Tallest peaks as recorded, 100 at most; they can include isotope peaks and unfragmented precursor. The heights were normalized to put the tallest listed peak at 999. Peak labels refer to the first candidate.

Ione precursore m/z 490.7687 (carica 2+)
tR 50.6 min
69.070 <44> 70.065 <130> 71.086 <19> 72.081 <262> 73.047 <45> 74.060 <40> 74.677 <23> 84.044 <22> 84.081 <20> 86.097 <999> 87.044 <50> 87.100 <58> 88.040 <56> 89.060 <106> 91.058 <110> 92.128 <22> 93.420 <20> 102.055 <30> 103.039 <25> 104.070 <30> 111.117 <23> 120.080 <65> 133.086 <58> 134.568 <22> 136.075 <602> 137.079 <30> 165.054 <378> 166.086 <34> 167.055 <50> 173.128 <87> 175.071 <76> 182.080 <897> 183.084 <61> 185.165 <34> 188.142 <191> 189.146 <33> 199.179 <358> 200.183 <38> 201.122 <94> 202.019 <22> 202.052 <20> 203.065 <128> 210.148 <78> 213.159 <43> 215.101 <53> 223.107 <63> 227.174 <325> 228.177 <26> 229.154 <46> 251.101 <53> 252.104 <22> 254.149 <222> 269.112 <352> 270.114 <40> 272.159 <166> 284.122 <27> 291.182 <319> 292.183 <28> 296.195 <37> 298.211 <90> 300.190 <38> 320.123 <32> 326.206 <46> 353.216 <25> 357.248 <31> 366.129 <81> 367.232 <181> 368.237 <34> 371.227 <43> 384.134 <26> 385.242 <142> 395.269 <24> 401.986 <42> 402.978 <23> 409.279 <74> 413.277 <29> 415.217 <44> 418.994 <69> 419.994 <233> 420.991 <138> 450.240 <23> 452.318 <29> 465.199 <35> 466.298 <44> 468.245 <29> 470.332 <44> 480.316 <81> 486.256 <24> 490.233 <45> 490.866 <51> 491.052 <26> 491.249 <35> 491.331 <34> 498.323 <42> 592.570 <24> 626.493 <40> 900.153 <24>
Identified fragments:
immonium V: 72.081
immonium L/I: 86.097
immonium L/I iso1: 87.100
immonium D: 88.040
immonium Y: 136.075
immonium Y iso1: 137.079
int. SI-CO: 173.128
int. DS-CO: 175.071
y1: 182.080
y1 iso1: 183.084
int. IV-CO: 185.165
a2: 199.179
a2 iso1: 200.183
int. SI: 201.122
int. DS: 203.065
int. IV: 213.159
int. VD: 215.101
b2: 227.174
b2 iso1: 228.177
y2-H2O: 251.101
y2-H2O iso1: 252.104
int. LAS-H2O: 254.149
y2: 269.112
y2 iso1: 270.114
int. LAS: 272.159
b3: 298.211
int. SIV: 300.190
a4: 357.248
y3-H2O: 366.129
b4-H2O: 367.232
b4-H2O iso1: 368.237
int. ASIV: 371.227
y3: 384.134
b4: 385.242
int. SIVD: 415.217
y4-H2O: 465.199
a5: 470.332
b5-H2O: 480.316
b5: 498.323
Suggested sequence: ILASIVDSY, high
Modifications: none
Elemental formula: C45H73N9O15
Calculated monoisotopic mass: 979.5226 Da
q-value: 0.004
Taxon: Homo sapiens
Neutral mass: 979.523 Da

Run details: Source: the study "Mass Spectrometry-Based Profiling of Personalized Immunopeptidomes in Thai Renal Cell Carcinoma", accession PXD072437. Organism of origin: Homo sapiens. The sample: material: kidney tumour tissue; clinical group: renal cell carcinoma; extract: HLA class I immunopeptides (W6/32 immunoprecipitation); fraction: 4. The samples were not digested with a protease. Tandem mass spectra were obtained on Q Exactive HF.